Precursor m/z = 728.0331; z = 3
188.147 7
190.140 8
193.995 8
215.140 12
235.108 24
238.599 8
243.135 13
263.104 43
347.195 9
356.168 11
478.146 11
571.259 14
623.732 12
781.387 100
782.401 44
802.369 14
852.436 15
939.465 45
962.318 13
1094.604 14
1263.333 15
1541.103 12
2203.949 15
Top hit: ELMGEEILGASLSAPLTC(+57.02)YK
Probability: 0.90
Mods: carbamidomethylation on C18; Chemical formula: C95H156N22O32S2; Calculated mass: 2181.0697 Da; Cleavages seen: 6 of 19; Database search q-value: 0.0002; Neutral mass: 2181.077 Da
Peaks accounted for: 215.140: a2 | 243.135: b2 | 356.168: b3-H2O | 571.259: y4 | 781.387: y6 | 802.369: b7 | 852.436: y7 | 939.465: y8

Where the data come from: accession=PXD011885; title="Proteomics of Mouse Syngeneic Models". Species of origin: Mus musculus. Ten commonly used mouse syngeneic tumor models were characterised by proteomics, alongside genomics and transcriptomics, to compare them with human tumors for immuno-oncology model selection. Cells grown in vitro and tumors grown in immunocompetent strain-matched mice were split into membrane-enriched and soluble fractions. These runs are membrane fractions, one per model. Conditions of this sample: strain: RENCA; tumor type: renal cancer; extract: membrane-enriched fraction. For digestion, trypsin was used. Spectra from Q Exactive, fragmentation method HCD.